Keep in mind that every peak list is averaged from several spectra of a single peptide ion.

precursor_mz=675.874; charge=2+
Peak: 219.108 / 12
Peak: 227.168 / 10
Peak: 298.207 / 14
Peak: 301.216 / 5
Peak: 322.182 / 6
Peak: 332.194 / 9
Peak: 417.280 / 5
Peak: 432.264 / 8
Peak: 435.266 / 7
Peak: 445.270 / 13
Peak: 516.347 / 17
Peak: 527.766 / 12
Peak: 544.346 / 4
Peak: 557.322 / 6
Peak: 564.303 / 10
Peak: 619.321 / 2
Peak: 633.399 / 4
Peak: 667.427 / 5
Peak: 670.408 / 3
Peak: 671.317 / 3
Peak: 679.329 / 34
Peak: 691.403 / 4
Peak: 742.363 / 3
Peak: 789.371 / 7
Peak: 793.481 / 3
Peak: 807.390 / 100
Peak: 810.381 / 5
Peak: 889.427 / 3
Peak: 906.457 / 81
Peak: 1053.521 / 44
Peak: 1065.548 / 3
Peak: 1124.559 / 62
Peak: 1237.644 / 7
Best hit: LLAFVQDELFR
Match confidence: 99%
PTMs: none | Calculated mass: 1349.7343 Da | Intensity explained: 87% | Bond coverage: 9 of 10 | Residues the ladder does not order: F10-R11
Assigned peaks:
* 219.108 = int. AF
* 227.168 = b2
* 298.207 = b3
* 322.182 = y2
* 332.194 = int. LAF
* 417.280 = a4
* 435.266 = y3
* 445.270 = b4
* 516.347 = a5
* 544.346 = b5
* 564.303 = y4
* 619.321 = y10^2+
* 679.329 = y5
* 789.371 = y6-18
* 807.390 = y6
* 889.427 = y7-17
* 906.457 = y7
* 1053.521 = y8
* 1124.559 = y9
* 1237.644 = y10

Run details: Sampled organism(s): Zea mays. MS/MS fragmentation: CID.